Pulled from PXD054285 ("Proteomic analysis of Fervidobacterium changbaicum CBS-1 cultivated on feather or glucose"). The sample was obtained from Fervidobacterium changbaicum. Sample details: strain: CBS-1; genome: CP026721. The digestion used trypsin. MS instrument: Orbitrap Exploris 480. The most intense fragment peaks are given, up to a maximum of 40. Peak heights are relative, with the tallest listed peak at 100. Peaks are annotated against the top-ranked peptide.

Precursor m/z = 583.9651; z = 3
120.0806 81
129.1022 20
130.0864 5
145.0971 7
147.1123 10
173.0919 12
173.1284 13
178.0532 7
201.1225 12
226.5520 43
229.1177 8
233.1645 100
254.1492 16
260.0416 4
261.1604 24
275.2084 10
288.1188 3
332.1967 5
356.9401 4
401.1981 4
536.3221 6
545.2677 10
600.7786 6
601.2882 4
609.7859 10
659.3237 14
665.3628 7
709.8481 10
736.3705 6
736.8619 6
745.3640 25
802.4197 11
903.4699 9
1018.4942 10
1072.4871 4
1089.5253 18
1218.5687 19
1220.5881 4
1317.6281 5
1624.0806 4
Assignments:
ion	m/z
immonium F	120.08
y1-H2O	129.10
y1-NH3	130.09
int AT-CO	145.10
y1	147.11
int AT	173.09
int TV-CO	173.13
int TV	201.12
int VE	229.12
a2	233.16
b2	261.16
y2	275.21
int ADT	288.12
b3	332.20
y4	536.32
y9^2+	545.27
y10-H2O^2+	600.78
y10-NH3^2+	601.29
y10^2+	609.79
y11^2+	659.32
y5	665.36
y12^2+	709.85
y13-H2O^2+	736.37
y13-NH3^2+	736.86
y13^2+	745.36
y6	802.42
y7	903.47
y8	1018.49
y9-NH3	1072.49
y9	1089.53
y10	1218.57
y11	1317.63
Possible peptides:
#1 FIATVEADTHENFKK [very high, 99%]
PTMs: none
Molecular formula: C79H120N20O25
Error: +0.1 ppm
Share of listed intensity explained: 85%
Backbone bonds with an ion: 12 of 14
Stretches of unproven order: F1-I2, N12-F13